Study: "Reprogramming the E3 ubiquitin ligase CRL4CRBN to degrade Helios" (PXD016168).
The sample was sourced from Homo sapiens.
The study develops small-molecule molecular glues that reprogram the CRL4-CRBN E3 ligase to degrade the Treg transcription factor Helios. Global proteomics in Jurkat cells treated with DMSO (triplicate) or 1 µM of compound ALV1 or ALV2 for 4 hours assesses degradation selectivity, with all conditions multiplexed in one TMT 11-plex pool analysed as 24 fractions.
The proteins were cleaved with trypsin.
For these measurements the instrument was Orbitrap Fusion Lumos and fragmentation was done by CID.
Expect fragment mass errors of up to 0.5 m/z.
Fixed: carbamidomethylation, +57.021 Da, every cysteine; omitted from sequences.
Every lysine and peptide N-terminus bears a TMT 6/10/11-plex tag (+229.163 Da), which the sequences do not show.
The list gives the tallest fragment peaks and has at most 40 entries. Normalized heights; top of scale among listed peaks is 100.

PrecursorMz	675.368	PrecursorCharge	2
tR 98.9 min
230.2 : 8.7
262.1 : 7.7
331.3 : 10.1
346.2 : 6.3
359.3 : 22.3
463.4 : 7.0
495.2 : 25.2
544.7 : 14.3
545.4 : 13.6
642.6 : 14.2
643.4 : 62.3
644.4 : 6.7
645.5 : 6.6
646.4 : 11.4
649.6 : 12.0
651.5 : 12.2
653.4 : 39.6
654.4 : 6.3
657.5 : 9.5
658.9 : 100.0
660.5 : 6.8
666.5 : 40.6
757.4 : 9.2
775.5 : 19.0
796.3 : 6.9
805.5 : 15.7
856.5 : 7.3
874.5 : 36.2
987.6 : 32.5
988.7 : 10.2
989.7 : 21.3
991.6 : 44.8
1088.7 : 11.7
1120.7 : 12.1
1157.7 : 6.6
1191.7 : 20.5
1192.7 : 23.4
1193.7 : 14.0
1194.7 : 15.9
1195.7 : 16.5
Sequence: EWETVLTSR (prob. 0.99)
Modifications: only the fixed ones | Elemental formula: C57[13C]4H97N14[15N]O19 | Calculated mass: 1348.7190 Da | Share of listed intensity explained: 40% | Bonds covered: 6 of 8 | Protein match: Protein HIRA (HIRA, P54198) | Location: 729-737 | Species: Homo sapiens | Precursor neutral mass: 1348.721 Da
Peak identities:
262.1  y2
331.3  a1
346.2  y3-NH3
359.3  b1
545.4  b2
646.4  a3
666.5  precursor-H2O++
757.4  b4-H2O
775.5  b4
805.5  y7
856.5  b5-H2O
874.5  b5
987.6  b6
988.7  b6 13C
991.6  y8
1088.7  b7
1157.7  b8-H2O